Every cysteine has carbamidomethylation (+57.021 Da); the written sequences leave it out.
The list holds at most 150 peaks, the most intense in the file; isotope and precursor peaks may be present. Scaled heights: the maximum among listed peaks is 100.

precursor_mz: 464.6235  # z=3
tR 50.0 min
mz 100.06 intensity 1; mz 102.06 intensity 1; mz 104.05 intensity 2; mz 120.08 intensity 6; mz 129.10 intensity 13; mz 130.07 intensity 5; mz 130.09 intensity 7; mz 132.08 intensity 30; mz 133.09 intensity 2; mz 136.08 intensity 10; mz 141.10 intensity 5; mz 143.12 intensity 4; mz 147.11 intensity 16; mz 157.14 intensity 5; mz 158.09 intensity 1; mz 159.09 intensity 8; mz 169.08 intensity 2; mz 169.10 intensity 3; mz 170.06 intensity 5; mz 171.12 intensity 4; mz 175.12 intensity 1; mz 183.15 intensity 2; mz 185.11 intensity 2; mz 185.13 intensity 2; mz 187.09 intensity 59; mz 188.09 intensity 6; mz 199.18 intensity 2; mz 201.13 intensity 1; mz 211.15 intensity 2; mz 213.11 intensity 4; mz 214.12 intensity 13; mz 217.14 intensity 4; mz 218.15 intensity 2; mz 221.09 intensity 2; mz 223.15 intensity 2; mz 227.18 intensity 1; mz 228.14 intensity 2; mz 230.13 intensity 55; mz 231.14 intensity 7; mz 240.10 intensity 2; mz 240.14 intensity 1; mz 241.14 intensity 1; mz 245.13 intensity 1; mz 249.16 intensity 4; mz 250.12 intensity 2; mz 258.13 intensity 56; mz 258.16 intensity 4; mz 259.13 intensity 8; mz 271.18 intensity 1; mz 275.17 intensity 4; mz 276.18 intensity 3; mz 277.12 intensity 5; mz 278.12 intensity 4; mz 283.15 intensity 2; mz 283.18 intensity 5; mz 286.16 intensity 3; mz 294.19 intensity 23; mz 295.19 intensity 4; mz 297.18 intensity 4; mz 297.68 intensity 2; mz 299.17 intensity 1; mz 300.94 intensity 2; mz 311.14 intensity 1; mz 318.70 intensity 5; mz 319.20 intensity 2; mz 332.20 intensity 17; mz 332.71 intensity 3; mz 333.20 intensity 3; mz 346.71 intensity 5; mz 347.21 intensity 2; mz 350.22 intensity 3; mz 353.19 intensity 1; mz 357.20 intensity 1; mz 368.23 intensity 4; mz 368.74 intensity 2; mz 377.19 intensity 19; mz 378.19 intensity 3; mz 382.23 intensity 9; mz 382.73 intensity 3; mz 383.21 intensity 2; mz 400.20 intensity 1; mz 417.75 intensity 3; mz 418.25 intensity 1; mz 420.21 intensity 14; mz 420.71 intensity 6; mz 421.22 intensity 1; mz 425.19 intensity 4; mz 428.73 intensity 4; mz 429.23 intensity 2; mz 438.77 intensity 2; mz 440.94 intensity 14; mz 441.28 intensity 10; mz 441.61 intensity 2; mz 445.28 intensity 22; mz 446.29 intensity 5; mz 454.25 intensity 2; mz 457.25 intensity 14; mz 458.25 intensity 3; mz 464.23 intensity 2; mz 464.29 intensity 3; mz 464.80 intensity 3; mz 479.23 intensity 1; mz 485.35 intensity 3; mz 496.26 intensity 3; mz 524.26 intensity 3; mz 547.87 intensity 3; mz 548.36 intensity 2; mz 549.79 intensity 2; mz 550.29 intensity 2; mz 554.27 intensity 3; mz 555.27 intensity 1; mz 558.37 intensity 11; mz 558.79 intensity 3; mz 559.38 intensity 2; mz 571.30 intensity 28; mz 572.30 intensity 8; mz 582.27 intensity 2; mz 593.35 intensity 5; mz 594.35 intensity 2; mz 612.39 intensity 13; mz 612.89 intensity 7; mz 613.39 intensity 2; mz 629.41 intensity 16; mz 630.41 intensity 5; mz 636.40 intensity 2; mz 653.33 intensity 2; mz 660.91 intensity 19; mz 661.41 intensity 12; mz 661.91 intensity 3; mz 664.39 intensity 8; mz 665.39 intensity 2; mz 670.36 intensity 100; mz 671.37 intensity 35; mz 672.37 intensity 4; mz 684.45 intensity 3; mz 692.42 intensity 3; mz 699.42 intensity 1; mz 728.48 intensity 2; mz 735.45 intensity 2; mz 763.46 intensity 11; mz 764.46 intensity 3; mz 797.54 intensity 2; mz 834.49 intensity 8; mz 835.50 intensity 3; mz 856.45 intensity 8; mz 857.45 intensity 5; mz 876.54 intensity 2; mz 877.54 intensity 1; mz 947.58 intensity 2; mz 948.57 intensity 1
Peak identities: {"147.11": "y1 +K", "218.15": "y2 +A", "275.17": "y3 +G", "332.20": "y4 +G", "445.28": "y5 +L", "223.15": "y5++", "558.37": "y6 +I", "629.41": "y7 +A", "728.48": "y8 +V", "547.87": "y11++ +RPL", "612.39": "y12++ +E", "660.91": "y13++ +P", "440.94": "y13+++", "169.10": "b2 +AP", "454.25": "b4 +ER", "664.39": "b6 +PL", "763.46": "b7 +V", "382.23": "b7++", "834.49": "b8 +A", "417.75": "b8++", "947.58": "b9 +I", "129.10": "y1-H2O", "130.09": "y1-NH3", "201.13": "y2-NH3", "141.10": "a2", "636.40": "a6", "228.14": "internal LGG", "299.17": "internal LGGA", "383.21": "internal PER", "593.35": "internal PERPL", "692.42": "internal PERPLV", "102.06": "imm E", "333.20": "y4 iso1", "382.73": "b7++ iso1", "418.25": "b8++ iso1", "441.28": "y13+++ iso1", "441.61": "y13+++ iso2", "446.29": "y5 iso1", "548.36": "y11++ iso1", "559.38": "y6 iso1", "594.35": "internal PERPL iso1", "612.89": "y12++ iso1", "613.39": "y12++ iso2", "661.41": "y13++ iso1", "661.91": "y13++ iso2", "665.39": "b6 iso1", "764.46": "b7 iso1", "835.50": "b8 iso1"}
Top candidate: APERPLVAILGGAK
Est. probability: 99%
Could also be: n/a
Mods: none; Precursor error: +13.7 ppm; Explained intensity: 29%; Backbone bonds with an ion: 12 of 13; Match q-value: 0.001; Protein: Phosphoglycerate kinase (pgk, A0AAW9JT32); Protein's organism: Carnobacterium maltaromaticum; Neutral mass: 1390.849 Da; Peptide ends: one end was not made by the enzyme; Residues whose order the peaks leave open: P5-L6

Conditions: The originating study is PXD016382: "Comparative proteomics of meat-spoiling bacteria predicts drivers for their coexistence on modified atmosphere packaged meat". Sample details: material: bacterial cells; medium: meat simulation medium; time: exponential growth phase. Digested with trypsin. Instrument and fragmentation method: Q Exactive HF-X, HCD.